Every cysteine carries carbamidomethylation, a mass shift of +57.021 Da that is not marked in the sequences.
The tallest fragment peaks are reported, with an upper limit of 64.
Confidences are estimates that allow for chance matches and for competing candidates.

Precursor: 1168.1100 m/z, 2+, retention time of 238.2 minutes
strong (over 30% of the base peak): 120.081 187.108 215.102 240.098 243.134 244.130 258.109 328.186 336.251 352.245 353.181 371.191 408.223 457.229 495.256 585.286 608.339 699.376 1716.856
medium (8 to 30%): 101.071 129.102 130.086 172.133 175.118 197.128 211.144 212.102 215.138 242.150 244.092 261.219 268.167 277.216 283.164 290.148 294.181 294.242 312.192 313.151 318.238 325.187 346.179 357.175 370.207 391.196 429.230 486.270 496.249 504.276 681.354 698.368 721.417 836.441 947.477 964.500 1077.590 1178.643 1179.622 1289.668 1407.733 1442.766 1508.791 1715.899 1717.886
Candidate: DVIEQLQTTQTIQDILSNFK via the M+1 peak
Confidence in the match: 70%
Competing matches: DVIEQLQ[+0.9840]TTQTIQDILSNFK [15%]
The extra dalton could be deamidation or an isotope peak.
Protein match: TAF5-like RNA polymerase II p300/CBP-associated factor-associated factor 65 kDa subunit 5L (TAF5L, O75529)
Position in protein: 135-154
Neutral mass: 2334.205 Da (M+1 peak)
Peak labels under the best match: 294.18 = y2; 408.22 = y3; 495.26 = y4; 608.34 = y5; 721.42 = y6; 836.44 = y7; 964.50 = y8; 1077.59 = y9; 1178.64 = y10; 1407.73 = y12; 1508.79 = y13; 215.10 = b2; 328.19 = b3; 457.23 = b4; 585.29 = b5; 698.37 = b6; 129.10 = y1-H2O; 130.09 = y1-NH3; 391.20 = y3-NH3; 947.48 = y8-NH3; 1289.67 = y11-NH3; 187.11 = a2; 429.23 = a4; 197.13 = internal TI-H2O; 215.14 = internal TI; 240.10 = internal EQ-H2O; 242.15 = internal QL; 243.13 = internal IE; 244.09 = internal QD; 258.11 = internal EQ; 353.18 = internal IEQ-H2O; 357.18 = internal IQD; 370.21 = internal QLQ; 371.19 = internal IEQ; 101.07 = imm. Q; 120.08 = imm. F; 699.38 = b6 iso1

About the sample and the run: Species sampled: Homo sapiens. The digest was prepared with trypsin. The method of fragmentation was HCD.